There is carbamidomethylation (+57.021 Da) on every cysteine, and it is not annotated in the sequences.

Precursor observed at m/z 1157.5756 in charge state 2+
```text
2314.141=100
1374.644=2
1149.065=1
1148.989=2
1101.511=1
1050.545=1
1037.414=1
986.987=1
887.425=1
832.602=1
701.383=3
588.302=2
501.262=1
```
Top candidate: TDKTDEPVSGATTAPAALSPQEK 60%
Observed mass: 2313.137 Da
Assignments:
  2314.141 p
  701.383 y6
  588.302 y5
  1374.644 b14
  1149.065 p-NH3^2
  1101.511 b11

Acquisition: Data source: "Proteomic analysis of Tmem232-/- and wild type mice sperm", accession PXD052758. Derived from Mus musculus. Conditions of this sample: material: sperm from caudal epididymis; time: 8 weeks old; multiplexed genotypes: Tmem232 knockout and wild type. The peptides result from digestion with trypsin. Instrument: timsTOF Pro. Multiply charged fragments may be listed at their singly charged m/z, since the data were charge-deconvoluted.